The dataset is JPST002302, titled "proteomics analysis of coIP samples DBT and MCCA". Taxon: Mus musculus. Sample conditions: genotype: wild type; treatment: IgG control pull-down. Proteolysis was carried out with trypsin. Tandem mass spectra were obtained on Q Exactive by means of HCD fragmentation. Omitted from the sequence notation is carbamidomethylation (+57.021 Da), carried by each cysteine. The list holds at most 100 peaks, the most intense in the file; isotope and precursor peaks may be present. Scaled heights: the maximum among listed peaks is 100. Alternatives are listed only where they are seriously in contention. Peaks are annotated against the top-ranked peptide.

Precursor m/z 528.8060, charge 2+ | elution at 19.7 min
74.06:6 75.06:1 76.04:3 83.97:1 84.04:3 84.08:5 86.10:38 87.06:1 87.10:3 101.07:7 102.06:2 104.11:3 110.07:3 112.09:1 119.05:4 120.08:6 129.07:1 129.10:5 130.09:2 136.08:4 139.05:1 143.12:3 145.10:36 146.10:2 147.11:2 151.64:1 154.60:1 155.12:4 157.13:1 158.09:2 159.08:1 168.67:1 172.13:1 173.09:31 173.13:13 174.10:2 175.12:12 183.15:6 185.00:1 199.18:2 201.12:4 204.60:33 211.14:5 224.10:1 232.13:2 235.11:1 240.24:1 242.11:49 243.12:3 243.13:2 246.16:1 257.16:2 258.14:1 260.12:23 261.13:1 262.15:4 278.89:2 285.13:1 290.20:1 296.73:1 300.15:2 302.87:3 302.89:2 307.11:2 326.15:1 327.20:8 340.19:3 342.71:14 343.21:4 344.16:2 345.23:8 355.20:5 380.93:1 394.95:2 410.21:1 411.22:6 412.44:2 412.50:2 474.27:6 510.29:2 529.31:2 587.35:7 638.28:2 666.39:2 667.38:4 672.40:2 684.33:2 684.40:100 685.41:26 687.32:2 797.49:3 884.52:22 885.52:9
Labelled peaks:
- y6, 684.40
- b3-H2O, 242.11
- imm. L/I, 86.10
- a2, 145.10
- b2, 173.09
- y6 isotope, 685.41
- b3, 260.12
- y8, 884.52
- y6^2+, 342.71
- internal SI-CO, 173.13
- y1, 175.12
- y8 isotope, 885.52
- y3, 345.23
- y5, 587.35
- a1, 74.06
- y4, 474.27
- internal IP-CO, 183.15
- internal PLEA, 411.22
- b4-H2O, 355.20
- internal IP, 211.14
- y6^2+ isotope, 343.21
- y6-NH3, 667.38
- internal SI, 201.12
- y7, 797.49
- internal PLE, 340.19
- imm. E-H2O, 84.04
- b3-H2O isotope, 243.12
- imm. L/I isotope, 87.10
- y1-NH3, 158.09
- y6-H2O, 666.39
- b2 isotope, 174.10
- internal LE, 243.13
- internal EAV, 300.15
- y2-NH3, 257.16
- a3, 232.13
- imm. E, 102.06
- a2 isotope, 146.10
- internal PLEAV, 510.29
- internal AS, 159.08
- imm. R-NH3, 112.09
- b3 isotope, 261.13
- a1 isotope, 75.06
Sequence: TASIPLEAVR
Assignment confidence: firm, 99%
Could also be: none found
PTMs: none
Molecular formula: C46H81N13O15
Theoretical neutral mass: 1055.5975 Da
Precursor error: -0.1 ppm
Cleavages seen: 7 of 9
From protein: Large ribosomal subunit protein mL38 (Mrpl38, Q8K2M0)
Position in protein: 127-136
Organism: Mus musculus
Residues the ladder does not order: T1-A2, A8-V9